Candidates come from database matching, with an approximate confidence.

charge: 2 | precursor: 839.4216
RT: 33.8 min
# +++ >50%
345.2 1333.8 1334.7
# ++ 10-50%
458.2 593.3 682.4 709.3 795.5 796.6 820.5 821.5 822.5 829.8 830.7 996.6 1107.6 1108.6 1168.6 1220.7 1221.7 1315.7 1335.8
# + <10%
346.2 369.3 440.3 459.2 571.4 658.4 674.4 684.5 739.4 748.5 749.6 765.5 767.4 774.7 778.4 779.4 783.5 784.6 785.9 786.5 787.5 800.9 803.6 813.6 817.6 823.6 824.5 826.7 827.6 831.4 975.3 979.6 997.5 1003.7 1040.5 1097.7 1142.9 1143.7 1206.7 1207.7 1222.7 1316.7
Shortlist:
  QQNTPIGDGPVLLPDN [almost certain, 99%]
Mods: none
Chemical formula: C72H116N20O26
Theoretical neutral mass: 1676.8370 Da
Precursor mass error: -5.0 ppm
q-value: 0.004
Protein match: Green fluorescent protein (GFP, P42212)
Location: 183-198
Taxon: Aequorea victoria
Residues the ladder does not order: Q1-T4, P5-I6, P10-V11, P14-N16
Peak assignments:
m/z 1333.8: b13
m/z 1334.7: b13+i
m/z 345.2: y3
m/z 1220.7: b12
m/z 458.2: y4
m/z 1221.7: b12+i
m/z 1107.6: b11
m/z 830.7: prec-H2O²⁺
m/z 996.6: y10
m/z 682.4: b6
m/z 1315.7: b13-H2O
m/z 1108.6: b11+i
m/z 571.4: y5
m/z 1206.7: y12
m/z 997.5: y10+i
m/z 459.2: y4+i
m/z 824.5: y8
m/z 979.6: y10-NH3
m/z 440.3: y4-H2O
m/z 1207.7: y12+i
m/z 767.4: y7
m/z 739.4: b7

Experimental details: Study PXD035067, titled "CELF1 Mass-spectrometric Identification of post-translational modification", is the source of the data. The sample comes from Homo sapiens. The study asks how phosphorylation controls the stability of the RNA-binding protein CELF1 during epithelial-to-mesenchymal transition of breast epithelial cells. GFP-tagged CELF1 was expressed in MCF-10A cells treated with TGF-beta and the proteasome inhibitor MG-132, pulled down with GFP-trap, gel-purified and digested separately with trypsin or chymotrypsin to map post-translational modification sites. The sample: strain: MCF-10A; material: cells, GFP-CELF1 immunoprecipitate gel band; genotype: overexpression of GFP-tagged wild-type CELF1; extract: chymotrypsin digest. Enzyme: chymotrypsin. Spectra were acquired by CID fragmentation; the instrument was Orbitrap Fusion Lumos. Fragments were measured at unit resolution, so match them within 0.5 m/z.